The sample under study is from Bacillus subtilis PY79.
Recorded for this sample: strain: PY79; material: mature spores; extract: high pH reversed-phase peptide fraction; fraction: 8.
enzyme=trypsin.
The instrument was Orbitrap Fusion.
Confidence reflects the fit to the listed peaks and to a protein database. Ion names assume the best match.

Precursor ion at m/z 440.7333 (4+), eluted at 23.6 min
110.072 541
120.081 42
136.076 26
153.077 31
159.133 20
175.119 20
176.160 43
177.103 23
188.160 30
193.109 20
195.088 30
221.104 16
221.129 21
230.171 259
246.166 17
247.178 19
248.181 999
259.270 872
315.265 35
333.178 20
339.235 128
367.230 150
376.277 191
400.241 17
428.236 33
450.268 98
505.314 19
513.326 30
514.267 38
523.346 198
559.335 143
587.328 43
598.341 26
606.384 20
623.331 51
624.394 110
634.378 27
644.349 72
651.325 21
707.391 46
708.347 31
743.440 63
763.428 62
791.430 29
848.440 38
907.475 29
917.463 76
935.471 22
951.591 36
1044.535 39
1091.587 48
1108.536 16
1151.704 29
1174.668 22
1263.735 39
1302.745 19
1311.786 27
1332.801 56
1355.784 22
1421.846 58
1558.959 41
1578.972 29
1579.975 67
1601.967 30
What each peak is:
ion	m/z
imm H	110.072
tag ion	230.171
y(2)	523.346
y(1)	376.277
b(1)	367.230
a(1)	339.235
y(3)	624.394
b(2)-CH4SO	450.268
b(4)-CH4SO	644.349
y(4)-H2O	743.440
a(3)	623.331
y(8)-H2O	1091.587
b(3)-CH4SO	587.328
imm F	120.081
b(2)	514.267
b(6)-CH4SO	848.440
b(4)	708.347
b(7)-CH4SO	935.471
b(3)	651.325
y(3)-H2O	606.384
Ranked matches:
  (tmt)-HM(ox)HGFGSHTFK(tmt) (secure, 99%)
Modified residues: a TMT 6/10/11-plex tag on the N-terminus, oxidation on M2 and a TMT 6/10/11-plex tag on K11
Formula: C74[13C]8H120N20[15N]2O19S
Calculated monoisotopic mass: 1758.9030 Da
Intensity explained: 40%
Bonds covered: 7 of 10
Source protein: Vegetative catalase (katA, P26901)
Position in protein: 190-200
Species: Bacillus subtilis
Precursor neutral mass: 1758.904 Da
Order taken from the database: F5-H8